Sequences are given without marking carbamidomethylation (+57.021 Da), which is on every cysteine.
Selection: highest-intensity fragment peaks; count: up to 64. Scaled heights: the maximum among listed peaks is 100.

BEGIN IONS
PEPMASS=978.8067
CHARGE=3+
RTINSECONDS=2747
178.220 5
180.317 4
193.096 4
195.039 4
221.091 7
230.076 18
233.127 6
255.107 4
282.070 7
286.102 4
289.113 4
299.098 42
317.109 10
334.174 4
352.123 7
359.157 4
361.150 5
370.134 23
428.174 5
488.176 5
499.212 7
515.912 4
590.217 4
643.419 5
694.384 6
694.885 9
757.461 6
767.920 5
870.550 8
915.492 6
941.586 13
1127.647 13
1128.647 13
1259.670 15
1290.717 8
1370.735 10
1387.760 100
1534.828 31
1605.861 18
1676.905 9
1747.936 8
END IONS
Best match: DNSAYGYLSESAAAFPYGEALNNILRK
Certainty: 99%
Chemical formula: C131H196N34O43; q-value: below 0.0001; From protein: Demethylmenaquinone methyltransferase (menG, A5FJX1); Residues: 193-219; Species: Flavobacterium johnsoniae; Measured neutral mass: 2933.398 Da; Order taken from the database: D1-N2, A4-S11, G18-E19, N23-K27
Annotated peaks:
mz,ion
193.096,int YG-CO
221.091,int YG
230.076,b2
289.113,a3
299.098,b3-H2O
317.109,b3
334.174,int GYL
359.157,int ESAA
370.134,b4-H2O
590.217,b6-H2O
643.419,y5
694.384,y12^2
694.885,y12^2 iso1
757.461,y6
767.920,y13^2
870.550,y7
941.586,y8
1127.647,y10
1128.647,y10 iso1
1290.717,y11
1370.735,y12-NH3
1387.760,y12
1534.828,y13
1605.861,y14
1676.905,y15
1747.936,y16

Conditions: The sample was prepared from Flavobacterium johnsoniae UW101. Digestion of the proteins employed trypsin. The mass spectrometer was Orbitrap Fusion Lumos.